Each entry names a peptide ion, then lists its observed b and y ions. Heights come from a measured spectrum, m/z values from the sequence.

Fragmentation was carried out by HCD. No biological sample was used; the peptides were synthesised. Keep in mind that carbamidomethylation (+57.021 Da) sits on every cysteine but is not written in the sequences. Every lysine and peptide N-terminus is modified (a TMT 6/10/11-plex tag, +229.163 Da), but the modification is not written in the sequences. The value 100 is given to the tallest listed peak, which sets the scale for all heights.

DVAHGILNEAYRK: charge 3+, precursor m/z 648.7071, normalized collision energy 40
<peaks>
(326.684,45) (b4 2+),
(345.197,62) (b1),
(355.195,100) (b5 2+),
(376.276,65) (y1),
(383.742,20) (y4 2+),
(411.737,15) (b6 2+),
(444.266,33) (b2),
(468.279,5) (b7 2+),
(515.303,62) (b3),
(525.301,13) (b8 2+),
(561.827,3) (y7 2+),
(589.822,7) (b9 2+),
(625.341,5) (b10 2+),
(646.880,15) (y9 2+),
(652.362,13) (b4),
(709.383,20) (b5),
(715.409,30) (y10 2+),
(750.928,13) (y11 2+),
(766.477,8) (y4),
(784.923,5) (b12 2+),
(800.462,15) (y12 2+),
(822.467,12) (b6),
(1009.563,13) (y6),
(1122.647,18) (y7),
(1235.731,5) (y8),
(1292.752,25) (y9)
</peaks>

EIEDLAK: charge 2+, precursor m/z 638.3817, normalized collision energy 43
<peaks>
(359.213,100) (b1),
(376.276,46) (y1),
(447.313,31) (y2),
(472.297,21) (b2),
(560.397,35) (y3),
(601.339,19) (b3),
(675.424,12) (y4),
(716.366,80) (b4),
(804.466,10) (y5),
(829.450,14) (b5),
(900.488,7) (b6),
(917.551,7) (y6)
</peaks>

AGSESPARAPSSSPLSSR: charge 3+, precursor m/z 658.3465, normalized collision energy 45
<peaks>
(175.119,84) (y1),
(262.151,17) (y2),
(280.164,12) (y5 2+),
(301.207,26) (b1),
(349.183,17) (y3),
(358.229,16) (b2),
(367.196,8) (y7 2+),
(445.261,32) (b3),
(459.238,2) (y9 2+),
(462.267,6) (y4),
(493.267,26) (b8 2+),
(528.785,6) (b9 2+),
(559.320,35) (y5),
(572.807,2) (y11 2+),
(574.303,85) (b4),
(608.326,1) (y12 2+),
(620.828,9) (b11 2+),
(646.352,15) (y6),
(656.852,9) (y13 2+),
(661.335,100) (b5),
(664.344,18) (b12 2+),
(700.368,18) (y14 2+),
(707.860,30) (b13 2+),
(733.384,21) (y7),
(756.386,8) (b14 2+),
(758.388,3) (b6),
(764.889,2) (y15 2+),
(808.405,3) (y16 2+),
(812.928,3) (b15 2+),
(820.416,35) (y8),
(829.425,21) (b7),
(836.916,7) (y17 2+),
(856.444,3) (b16 2+),
(899.960,9) (b17 2+),
(917.469,97) (y9),
(988.506,46) (y10)
</peaks>